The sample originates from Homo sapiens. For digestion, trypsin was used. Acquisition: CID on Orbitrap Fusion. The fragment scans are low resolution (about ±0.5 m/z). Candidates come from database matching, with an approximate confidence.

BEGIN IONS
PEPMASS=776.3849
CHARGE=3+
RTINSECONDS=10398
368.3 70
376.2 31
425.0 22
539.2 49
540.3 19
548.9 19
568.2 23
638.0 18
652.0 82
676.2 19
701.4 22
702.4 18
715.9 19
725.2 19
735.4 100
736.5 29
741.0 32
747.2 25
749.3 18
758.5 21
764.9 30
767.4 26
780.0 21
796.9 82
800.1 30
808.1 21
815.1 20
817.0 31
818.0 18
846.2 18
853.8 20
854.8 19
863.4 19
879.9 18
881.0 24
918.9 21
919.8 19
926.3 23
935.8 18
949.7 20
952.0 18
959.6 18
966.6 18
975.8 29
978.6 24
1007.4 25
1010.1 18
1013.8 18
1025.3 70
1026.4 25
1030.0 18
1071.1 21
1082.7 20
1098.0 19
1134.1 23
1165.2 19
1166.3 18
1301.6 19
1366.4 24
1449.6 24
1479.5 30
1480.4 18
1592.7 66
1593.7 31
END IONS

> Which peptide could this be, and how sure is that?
{"WDGEGSMYVPEDLLPVYK(+229.16)": "secure"}

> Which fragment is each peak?
368.3 -> y4²⁺, 376.2 -> y1, 425.0 -> y5²⁺, 539.2 -> y2, 540.3 -> y2+i, 652.0 -> y9²⁺, 701.4 -> y10²⁺, 735.4 -> y4, 736.5 -> y4+i, 796.9 -> b14²⁺, 926.3 -> b8, 1013.8 -> y16²⁺, 1025.3 -> b9, 1026.4 -> b9+i, 1071.1 -> y17²⁺, 1366.4 -> b12, 1479.5 -> b13, 1480.4 -> b13+i, 1592.7 -> b14, 1593.7 -> b14+i

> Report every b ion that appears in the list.
b8, b9, b12, b13 and b14.

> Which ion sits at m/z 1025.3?
Assignment for m/z 1025.3: b9, i.e. the first 9 residues (WDGEGSMYV), charge 1+.

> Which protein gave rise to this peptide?
Pyridoxal kinase (PDXK, O00764), residues 120 to 137.